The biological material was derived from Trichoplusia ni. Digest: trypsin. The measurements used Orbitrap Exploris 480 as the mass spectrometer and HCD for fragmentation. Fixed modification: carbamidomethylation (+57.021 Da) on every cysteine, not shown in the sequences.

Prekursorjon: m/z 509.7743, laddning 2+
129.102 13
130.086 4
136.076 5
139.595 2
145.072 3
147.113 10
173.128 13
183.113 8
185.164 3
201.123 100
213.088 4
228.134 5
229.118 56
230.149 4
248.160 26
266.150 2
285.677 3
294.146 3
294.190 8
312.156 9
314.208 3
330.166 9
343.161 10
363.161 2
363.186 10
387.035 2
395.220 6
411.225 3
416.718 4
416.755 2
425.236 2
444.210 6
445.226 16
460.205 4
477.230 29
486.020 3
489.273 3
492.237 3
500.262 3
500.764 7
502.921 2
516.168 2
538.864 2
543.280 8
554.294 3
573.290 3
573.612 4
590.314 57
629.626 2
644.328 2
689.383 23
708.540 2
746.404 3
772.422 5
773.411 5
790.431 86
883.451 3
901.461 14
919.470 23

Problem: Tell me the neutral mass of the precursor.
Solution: By the relation M = (m/z − 1.00728) × 2, M is 1017.534 Da.

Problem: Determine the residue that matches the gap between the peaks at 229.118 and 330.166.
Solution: The distance between the peaks is 101.048, which fits the residue mass of threonine (T), 101.048.

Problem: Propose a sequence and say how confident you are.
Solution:
#1 VETVLNDTK | 99%

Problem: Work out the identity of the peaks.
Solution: 129.102 is y1-H2O; 130.086 is y1-NH3; 147.113 is y1; 201.123 is a2; 228.134 is internal LN; 229.118 is b2; 230.149 is y2-H2O; 248.160 is y2; 312.156 is b3-H2O; 314.208 is internal TVL; 330.166 is b3; 343.161 is internal LND; 363.186 is y3; 411.225 is b4-H2O; 444.210 is internal LNDT; 460.205 is y4-NH3; 477.230 is y4; 500.764 is parent-H2O++; 573.290 is y5-NH3; 590.314 is y5; 689.383 is y6; 772.422 is y7-H2O; 773.411 is y7-NH3; 790.431 is y7; 901.461 is y8-H2O; 919.470 is y8

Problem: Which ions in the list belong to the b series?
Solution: b2 and b3.

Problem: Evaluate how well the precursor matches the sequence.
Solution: The calculated m/z is 509.7744, so the error is -0.2 ppm.

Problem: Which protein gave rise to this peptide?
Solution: WD repeat-containing protein 43 (LOC113505087, A0A7E5WTB8), residues 96 to 104.

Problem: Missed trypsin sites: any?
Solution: None were missed.